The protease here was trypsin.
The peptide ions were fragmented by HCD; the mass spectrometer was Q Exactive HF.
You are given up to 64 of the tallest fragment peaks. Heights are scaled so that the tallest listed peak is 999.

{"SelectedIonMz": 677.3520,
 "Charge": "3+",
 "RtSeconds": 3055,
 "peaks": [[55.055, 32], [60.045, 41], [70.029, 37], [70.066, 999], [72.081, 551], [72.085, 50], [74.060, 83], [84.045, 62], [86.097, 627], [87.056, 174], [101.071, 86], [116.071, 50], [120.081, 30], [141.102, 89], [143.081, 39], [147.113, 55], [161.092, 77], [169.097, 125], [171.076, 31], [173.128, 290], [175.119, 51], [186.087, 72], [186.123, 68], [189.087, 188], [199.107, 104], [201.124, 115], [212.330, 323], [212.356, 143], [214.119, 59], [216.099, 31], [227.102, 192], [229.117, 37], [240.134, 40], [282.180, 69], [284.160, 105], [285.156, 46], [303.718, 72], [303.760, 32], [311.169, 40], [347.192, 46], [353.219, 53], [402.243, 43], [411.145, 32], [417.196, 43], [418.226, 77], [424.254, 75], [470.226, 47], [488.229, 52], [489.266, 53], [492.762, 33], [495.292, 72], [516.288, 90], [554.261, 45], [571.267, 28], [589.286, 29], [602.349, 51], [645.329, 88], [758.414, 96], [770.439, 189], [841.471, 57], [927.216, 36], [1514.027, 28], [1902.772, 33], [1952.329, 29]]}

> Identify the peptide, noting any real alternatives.
* TSIDATTSQANVAPALAAAEK (99%)

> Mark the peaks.
60.045	imm. S
70.066	imm. P
72.081	imm. V
74.060	y1 2+
84.045	imm. E-H2O
86.097	imm. L/I
87.056	imm. N
101.071	imm. Q
141.102	AP-CO internal
143.081	AA internal
147.113	y1
161.092	a2
169.097	AP internal
171.076	b2-H2O
186.087	AN internal
186.123	NV-CO internal
189.087	b2
214.119	NV internal
216.099	SQ internal
229.117	ID internal
240.134	APA internal
282.180	PAL internal
284.160	b3-H2O
285.156	ANV internal
347.192	y3
353.219	APAL internal
417.196	b4
418.226	y4
424.254	PALAA internal
470.226	b5-H2O
488.229	b5
489.266	y5
495.292	PALAAA internal
571.267	b6-H2O
589.286	b6
602.349	y6
770.439	y8
841.471	y9
Looks chimeric with: SIEDHFDSNPELENNLR (3+, m/z 676.98): y1 175.119, b2 201.124, y3 402.243, y4 516.288, y5 645.329, y6 758.414